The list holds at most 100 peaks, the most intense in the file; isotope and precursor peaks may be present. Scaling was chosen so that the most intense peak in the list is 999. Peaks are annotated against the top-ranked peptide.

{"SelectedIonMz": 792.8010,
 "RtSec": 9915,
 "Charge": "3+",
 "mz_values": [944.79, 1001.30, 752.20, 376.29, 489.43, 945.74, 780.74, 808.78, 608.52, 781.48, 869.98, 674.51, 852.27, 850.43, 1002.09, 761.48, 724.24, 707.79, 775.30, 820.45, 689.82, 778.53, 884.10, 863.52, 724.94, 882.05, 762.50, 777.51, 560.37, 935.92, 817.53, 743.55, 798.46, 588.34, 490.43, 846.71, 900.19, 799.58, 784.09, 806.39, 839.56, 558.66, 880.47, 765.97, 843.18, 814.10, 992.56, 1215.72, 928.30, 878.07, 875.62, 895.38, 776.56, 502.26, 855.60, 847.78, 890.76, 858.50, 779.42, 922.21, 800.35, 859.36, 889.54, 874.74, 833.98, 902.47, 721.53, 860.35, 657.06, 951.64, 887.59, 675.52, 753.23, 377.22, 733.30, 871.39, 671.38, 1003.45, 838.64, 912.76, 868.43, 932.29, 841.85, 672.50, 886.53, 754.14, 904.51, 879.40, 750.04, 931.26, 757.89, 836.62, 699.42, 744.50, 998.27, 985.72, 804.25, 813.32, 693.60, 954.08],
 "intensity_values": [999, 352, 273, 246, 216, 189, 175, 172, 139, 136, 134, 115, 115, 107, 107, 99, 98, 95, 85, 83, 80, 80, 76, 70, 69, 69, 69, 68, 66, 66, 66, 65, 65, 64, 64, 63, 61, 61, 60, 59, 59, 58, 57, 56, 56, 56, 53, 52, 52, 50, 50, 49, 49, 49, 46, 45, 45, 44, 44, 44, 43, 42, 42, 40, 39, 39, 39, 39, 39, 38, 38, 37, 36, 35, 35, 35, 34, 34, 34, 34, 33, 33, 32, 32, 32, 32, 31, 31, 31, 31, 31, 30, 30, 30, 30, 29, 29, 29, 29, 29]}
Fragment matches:
- y1 +K[TMT6plex], 376.29
- y2 +L, 489.43
- y3 +A, 560.37
- y4 +N, 674.51
- y5 +S, 761.48
- b10, 1215.72
- b10++, 608.52
- b14++, 808.78
- b15++ +S, 852.27
- b17++ +NA, 944.79
- b18++ +L, 1001.30
- b7-NH3, 839.56
- b13++ or y12-H2O++, 752.20
- y1 isotope, 377.22
- y2 isotope, 490.43
- y4 isotope, 675.52
First choice: [TMT6plex]-AISGLANFLVSEALSNALK[TMT6plex]
Certainty: 99%
Modifications: a TMT 6/10/11-plex tag on the N-terminus and a TMT 6/10/11-plex tag on K19 | Precursor error: -0.8 ppm | From protein: A-kinase anchor protein 11 (AKAP11, Q9UKA4) | Position in protein: 611-629 | Organism: Homo sapiens | Observed mass: 2375.381 Da | Order not fixed by the main ion series: A1-V10, S11-L14

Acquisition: The sample derives from Homo sapiens. The sample: fraction: 18. enzyme=trypsin. Fragmentation by CID; spectra measured on Orbitrap Fusion Lumos. The fragment scans are low resolution (about ±0.5 m/z).